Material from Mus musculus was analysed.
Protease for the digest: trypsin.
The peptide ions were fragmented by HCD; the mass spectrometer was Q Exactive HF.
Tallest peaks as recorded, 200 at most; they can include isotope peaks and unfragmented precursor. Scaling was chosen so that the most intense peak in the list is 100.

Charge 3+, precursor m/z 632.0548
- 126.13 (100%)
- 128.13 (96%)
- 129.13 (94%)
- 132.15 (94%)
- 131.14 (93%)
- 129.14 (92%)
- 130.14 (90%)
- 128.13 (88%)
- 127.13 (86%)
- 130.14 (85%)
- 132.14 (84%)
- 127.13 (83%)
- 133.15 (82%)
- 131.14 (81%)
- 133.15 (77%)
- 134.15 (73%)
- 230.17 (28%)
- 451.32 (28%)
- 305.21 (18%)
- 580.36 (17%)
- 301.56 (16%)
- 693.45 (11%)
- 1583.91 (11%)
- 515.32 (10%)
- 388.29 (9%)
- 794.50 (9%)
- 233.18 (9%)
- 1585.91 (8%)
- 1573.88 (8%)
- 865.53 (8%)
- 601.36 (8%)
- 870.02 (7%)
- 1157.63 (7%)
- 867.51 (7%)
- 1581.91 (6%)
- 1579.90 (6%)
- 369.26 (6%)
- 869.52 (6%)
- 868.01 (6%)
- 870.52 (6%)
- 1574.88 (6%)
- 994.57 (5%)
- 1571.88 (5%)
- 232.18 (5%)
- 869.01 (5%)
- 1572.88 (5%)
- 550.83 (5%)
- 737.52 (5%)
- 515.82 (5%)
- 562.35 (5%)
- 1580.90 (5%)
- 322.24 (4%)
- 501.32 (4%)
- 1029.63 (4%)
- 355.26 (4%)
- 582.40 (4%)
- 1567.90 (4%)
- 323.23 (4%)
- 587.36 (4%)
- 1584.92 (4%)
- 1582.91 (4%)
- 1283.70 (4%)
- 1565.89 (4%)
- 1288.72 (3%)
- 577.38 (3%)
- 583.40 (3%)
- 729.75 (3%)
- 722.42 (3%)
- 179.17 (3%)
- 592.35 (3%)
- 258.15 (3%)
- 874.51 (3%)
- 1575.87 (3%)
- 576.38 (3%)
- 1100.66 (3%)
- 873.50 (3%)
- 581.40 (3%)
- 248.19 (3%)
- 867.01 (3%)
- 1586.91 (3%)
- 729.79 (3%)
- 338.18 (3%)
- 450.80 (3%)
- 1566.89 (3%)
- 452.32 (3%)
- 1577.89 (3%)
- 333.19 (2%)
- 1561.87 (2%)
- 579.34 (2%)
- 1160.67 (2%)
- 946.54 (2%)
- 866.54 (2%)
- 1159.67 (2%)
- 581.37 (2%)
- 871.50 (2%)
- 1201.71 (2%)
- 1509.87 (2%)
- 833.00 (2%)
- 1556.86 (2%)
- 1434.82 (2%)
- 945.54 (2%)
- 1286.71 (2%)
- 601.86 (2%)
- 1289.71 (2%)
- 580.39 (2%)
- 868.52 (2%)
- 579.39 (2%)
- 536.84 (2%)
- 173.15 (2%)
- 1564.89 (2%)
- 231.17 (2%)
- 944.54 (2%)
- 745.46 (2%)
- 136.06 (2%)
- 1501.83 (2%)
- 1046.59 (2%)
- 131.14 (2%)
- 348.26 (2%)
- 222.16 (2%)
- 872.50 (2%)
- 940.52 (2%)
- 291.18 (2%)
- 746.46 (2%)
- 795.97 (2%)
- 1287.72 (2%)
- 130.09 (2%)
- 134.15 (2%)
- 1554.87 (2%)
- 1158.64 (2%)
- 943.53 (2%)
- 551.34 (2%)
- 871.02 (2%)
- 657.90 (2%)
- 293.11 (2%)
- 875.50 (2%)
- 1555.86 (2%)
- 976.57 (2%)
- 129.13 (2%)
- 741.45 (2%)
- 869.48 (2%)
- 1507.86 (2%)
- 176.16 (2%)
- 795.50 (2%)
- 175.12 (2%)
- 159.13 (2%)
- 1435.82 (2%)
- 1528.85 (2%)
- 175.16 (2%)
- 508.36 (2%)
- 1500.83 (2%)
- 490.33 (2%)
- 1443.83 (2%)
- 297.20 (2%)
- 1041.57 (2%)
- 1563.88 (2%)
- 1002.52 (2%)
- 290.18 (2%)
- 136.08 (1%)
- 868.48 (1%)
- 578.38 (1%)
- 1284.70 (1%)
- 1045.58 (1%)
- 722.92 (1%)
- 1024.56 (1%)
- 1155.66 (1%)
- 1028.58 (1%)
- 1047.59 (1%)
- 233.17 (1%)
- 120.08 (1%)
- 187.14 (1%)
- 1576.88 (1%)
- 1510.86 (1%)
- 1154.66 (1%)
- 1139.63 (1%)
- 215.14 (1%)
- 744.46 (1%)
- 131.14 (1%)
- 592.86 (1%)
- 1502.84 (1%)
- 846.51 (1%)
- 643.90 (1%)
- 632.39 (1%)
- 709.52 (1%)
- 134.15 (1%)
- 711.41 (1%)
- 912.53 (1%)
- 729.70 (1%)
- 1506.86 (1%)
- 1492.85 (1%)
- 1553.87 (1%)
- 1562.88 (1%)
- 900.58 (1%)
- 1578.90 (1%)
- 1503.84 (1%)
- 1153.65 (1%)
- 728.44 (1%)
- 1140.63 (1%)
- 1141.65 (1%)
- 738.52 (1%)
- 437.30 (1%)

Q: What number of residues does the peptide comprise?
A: A total of 8 residues.

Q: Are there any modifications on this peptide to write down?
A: Yes, report a TMTpro tag on the N-terminus, a TMTpro tag on K1 and a TMTpro tag on K8.

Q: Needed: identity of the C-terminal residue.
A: Residue: lysine (K).

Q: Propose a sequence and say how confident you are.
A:
1) [TMTpro]-K[TMTpro]YEATLEK[TMTpro] (99%)

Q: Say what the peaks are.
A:
126.13 reporter
127.13 reporter
127.13 reporter
128.13 reporter
128.13 reporter
129.13 reporter
129.13 reporter
129.14 reporter
130.14 reporter
130.14 reporter
131.14 reporter
131.14 reporter
131.14 reporter
131.14 reporter
132.14 reporter
132.15 reporter
133.15 reporter
133.15 reporter
134.15 reporter
134.15 reporter
134.15 reporter
136.08 Y immonium
305.21 cleaved tag
369.26 b1++
450.80 b2++
451.32 y1
452.32 y1 iso1
515.32 b3++
515.82 b3++ iso1
550.83 b4++
551.34 b4++ iso1
562.35 y2-H2O
580.36 y2
581.37 y2 iso1
592.35 b5-H2O++
592.86 b5-H2O++ iso1
601.36 b5++
601.86 b5++ iso1
657.90 b6++
693.45 y3
709.52 a1
722.42 b7++
722.92 b7++ iso1
737.52 b1
738.52 b1 iso1
794.50 y4
795.50 y4 iso1
865.53 y5
866.54 y5 iso1
900.58 b2
976.57 y6-H2O
994.57 y6
1029.63 b3
1100.66 b4
1139.63 y7-H2O
1140.63 y7-H2O iso1
1157.63 y7
1158.64 y7 iso1
1201.71 b5
1443.83 b7

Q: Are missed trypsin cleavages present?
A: 1 found, after K1.